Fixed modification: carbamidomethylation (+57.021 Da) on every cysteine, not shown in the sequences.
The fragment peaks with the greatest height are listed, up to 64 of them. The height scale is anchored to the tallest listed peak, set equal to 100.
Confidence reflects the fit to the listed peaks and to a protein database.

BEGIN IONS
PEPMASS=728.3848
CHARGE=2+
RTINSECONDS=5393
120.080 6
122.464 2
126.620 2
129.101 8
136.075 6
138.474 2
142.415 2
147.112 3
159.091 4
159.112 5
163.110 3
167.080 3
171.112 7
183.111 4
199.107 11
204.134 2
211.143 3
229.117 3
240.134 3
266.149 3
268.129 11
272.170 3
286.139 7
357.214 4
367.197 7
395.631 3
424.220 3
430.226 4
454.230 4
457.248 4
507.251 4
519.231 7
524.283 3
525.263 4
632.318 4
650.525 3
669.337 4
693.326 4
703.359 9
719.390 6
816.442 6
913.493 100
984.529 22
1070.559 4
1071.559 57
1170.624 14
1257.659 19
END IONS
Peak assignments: y2 = 272.170 | y4 = 519.231 | y5 = 632.318 | y6 = 703.359 | y7 = 816.442 | y8 = 913.493 | y8^2+ = 457.248 | y9 = 984.529 | y10 = 1071.559 | y11 = 1170.624 | y12 = 1257.659 | b2 = 199.107 | b3 = 286.139 | y13-NH3^2+ = 669.337 | b3-H2O = 268.129 | b4-H2O = 367.197 | b5-H2O = 454.230 | b6-H2O = 525.263 | a2 = 171.112 | int. PL = 211.143
Shortlist:
- TPSVSAPLALSCPR	very high, 99%
Modifications: only the fixed ones | Chemical formula: C62H106N18O20S | Calculated monoisotopic mass: 1454.7551 Da | Precursor mass error: -0.1 ppm | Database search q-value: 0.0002 | Protein: LIM domain-containing protein 1 (LIMD1, Q9UGP4) | Location: 294-307 | Taxon: Homo sapiens | Stretches of unproven order: T1-P2, S11-C12, P13-R14

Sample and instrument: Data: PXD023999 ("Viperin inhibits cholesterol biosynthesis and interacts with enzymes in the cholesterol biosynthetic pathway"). The sample was sourced from Homo sapiens. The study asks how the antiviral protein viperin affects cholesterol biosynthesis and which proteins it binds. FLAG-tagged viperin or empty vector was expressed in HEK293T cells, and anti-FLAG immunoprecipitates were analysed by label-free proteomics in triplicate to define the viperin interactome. Experimental condition: strain: HEK293T; material: cells; genotype: 3x-FLAG empty vector; treatment: anti-FLAG pull-down; extract: anti-FLAG immunoprecipitation. Digestion protease: trypsin. Instrument = Orbitrap Fusion; fragmentation = HCD.